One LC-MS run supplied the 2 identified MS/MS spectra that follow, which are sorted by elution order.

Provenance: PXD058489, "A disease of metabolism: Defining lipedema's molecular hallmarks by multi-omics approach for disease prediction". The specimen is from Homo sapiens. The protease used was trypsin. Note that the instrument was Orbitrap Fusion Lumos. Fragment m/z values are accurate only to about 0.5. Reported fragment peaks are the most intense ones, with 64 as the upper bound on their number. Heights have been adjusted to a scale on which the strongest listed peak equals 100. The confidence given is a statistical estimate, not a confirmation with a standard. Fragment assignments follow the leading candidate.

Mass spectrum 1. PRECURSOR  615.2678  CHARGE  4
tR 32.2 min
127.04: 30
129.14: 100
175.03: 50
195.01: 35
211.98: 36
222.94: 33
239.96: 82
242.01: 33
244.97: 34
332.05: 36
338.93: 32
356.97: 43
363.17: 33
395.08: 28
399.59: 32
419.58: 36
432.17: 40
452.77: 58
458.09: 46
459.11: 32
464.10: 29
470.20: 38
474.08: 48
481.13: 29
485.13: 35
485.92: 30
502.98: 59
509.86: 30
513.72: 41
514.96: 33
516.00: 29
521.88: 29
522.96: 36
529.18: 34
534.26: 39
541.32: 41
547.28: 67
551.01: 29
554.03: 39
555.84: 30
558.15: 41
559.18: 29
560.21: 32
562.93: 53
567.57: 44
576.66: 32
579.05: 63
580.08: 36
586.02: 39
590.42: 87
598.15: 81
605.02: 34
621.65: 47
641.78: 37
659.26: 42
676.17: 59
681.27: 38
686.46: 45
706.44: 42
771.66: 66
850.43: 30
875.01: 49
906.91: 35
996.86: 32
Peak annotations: y1 175.03, y3 432.17, y4 547.28, y5 676.17, y13++ 850.43, y14++ 906.91
Possible identities: {"EQGSDEISHHEKM(ox)EEEDKER": "90%"}
Calculated monoisotopic mass: 2457.0350 Da
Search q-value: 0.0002
Protein: Caldesmon (CALD1, Q05682)
Precursor neutral mass: 2457.042 Da

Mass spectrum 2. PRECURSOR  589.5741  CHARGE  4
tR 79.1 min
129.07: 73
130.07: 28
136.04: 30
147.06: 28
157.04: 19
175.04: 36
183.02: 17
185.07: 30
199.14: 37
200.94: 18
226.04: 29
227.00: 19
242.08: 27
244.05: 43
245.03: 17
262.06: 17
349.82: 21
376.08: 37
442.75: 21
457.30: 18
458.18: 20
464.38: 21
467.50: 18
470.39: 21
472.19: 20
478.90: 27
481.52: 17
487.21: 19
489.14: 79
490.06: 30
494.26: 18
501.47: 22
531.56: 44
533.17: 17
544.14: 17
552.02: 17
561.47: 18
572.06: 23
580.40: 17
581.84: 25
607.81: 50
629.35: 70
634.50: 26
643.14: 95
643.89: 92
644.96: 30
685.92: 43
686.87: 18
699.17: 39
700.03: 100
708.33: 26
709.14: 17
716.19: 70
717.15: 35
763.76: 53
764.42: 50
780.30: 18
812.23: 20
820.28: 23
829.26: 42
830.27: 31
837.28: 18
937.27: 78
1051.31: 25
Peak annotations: y1 175.04, y2 262.06, y3 376.08, y4 489.14, y6 716.19, y7 829.26, b6 572.06, b11++ 607.81, b12++ 643.14, b13++ 700.03, b14++ 763.76, b15++ 820.28, y1-H2O 157.04, y4-NH3 472.19, b10++ or a6 544.14, y4 13C 490.06, y6 13C 717.15
Possible identities: {"KGSVVTNERDQALQLQVLNSR": "99%"}
Calculated monoisotopic mass: 2354.2666 Da
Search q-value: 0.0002
Protein: Multimerin-1 (MMRN1, Q13201)
Precursor neutral mass: 2354.267 Da